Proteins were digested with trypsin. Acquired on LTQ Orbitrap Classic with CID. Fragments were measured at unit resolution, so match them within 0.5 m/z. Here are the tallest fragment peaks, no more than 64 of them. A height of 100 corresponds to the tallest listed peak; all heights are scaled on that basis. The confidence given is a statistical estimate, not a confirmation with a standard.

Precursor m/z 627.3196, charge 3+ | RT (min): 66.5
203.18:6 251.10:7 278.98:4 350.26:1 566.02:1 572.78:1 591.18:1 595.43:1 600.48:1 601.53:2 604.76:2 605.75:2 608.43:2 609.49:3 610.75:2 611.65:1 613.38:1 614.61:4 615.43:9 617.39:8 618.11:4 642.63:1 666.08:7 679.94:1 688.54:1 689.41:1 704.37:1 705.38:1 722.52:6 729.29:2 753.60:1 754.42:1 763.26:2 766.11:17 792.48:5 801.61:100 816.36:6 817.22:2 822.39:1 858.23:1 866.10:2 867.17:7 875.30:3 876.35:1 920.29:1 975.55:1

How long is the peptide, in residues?
18 residues long.

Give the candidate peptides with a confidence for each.
FMASIEAALEKGDVEAAK, probability 0.99

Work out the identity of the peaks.
251.10 a2; 278.98 b2; 615.43 y6-17; 666.08 y13^2; 722.52 y14^2; 766.11 y15^2; 792.48 y16-18^2; 801.61 y16^2; 867.17 y17^2

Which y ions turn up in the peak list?
y13, y14, y15, y16 and y17.

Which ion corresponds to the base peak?
The peak at m/z 801.61 belongs to y16^2, i.e. the last 16 residues (ASIEAALEKGDVEAAK), charge 2+.

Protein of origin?
MotA/TolQ/ExbB proton channel (ERS852557_03215, A0A174V1D3), residues 104 to 121; number of other genes with the same peptide: 1.